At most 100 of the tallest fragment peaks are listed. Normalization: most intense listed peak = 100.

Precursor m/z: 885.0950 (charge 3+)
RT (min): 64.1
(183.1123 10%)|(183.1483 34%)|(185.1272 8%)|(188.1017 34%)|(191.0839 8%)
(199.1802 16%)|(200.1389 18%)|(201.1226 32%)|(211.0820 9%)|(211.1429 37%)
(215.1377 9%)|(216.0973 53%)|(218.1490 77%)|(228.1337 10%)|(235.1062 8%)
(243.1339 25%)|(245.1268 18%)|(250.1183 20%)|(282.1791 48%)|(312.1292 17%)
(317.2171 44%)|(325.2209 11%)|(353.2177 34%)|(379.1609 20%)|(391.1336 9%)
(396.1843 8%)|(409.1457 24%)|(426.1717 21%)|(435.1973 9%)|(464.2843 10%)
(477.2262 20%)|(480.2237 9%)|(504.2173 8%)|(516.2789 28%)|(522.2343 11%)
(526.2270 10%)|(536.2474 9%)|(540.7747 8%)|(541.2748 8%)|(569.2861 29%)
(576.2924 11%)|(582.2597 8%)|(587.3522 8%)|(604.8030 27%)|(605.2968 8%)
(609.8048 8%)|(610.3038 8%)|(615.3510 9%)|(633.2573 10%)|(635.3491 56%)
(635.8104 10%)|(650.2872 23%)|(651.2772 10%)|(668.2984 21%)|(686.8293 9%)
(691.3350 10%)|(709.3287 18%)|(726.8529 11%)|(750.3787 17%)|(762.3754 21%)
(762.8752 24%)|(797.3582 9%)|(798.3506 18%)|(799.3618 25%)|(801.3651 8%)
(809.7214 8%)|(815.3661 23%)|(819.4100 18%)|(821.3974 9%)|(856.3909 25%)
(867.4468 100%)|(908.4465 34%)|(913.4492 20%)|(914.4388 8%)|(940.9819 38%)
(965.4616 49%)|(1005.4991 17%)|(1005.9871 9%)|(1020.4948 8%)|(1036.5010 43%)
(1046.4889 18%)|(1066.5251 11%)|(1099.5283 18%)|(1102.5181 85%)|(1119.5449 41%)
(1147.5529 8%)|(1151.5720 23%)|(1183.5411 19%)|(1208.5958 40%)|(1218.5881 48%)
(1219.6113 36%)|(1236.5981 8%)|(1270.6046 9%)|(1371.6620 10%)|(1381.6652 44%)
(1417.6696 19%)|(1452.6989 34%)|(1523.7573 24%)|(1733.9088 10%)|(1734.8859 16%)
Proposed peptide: NTGH[Carbamidomethyl]LEFPLAAYVM[Oxidation]AGSADNGFVAK
Confidence: 40%
Other possibilities: NTGHLE[Carbamidomethyl]FPLAAYVM[Oxidation]AGSADNGFVAK (15%); [Carbamidomethyl]-NTGHLEFPLAAYVM[Oxidation]AGSADNGFVAK (10%)
Localization is not certain.
Measured neutral mass: 2652.263 Da
Peak annotations, taking the likeliest candidate: a_2 188.1017 | y_2-H2O 200.1389 | y_2-NH3 201.1226 | b_2 216.0973 | y_2 218.1490 | a_3 245.1268 | PLA internal 282.1791 | y_3 317.2171 | PLAA internal 353.2177 | y_4 464.2843 | b_8^2+ 477.2262 | PLAAY internal 516.2789 | b_10^2+ 569.2861 | b_11^2+ 604.8030 | PLAAYV internal 615.3510 | y_6 635.3491 | b_6 709.3287 | y_7 750.3787 | b_7 856.3909 | y_9 908.4465 | y_10 965.4616 | y_11 1036.5010 | b_9 1066.5251 | b_10-H2O 1119.5449 | y_12 1183.5411 | b_11 1208.5958 | b_12 1371.6620 | y_14-CH4SO 1381.6652 | y_15-CH4SO 1452.6989

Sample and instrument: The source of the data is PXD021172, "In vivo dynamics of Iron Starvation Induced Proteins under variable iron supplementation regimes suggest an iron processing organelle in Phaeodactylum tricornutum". Derived from Phaeodactylum tricornutum. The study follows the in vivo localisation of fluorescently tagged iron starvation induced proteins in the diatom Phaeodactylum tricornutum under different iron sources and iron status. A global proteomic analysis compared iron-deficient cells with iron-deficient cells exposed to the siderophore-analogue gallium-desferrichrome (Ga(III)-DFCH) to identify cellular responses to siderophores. Sample conditions: material: cells. Peptides were generated by digestion with trypsin. Mass spectrometer: Q Exactive Plus.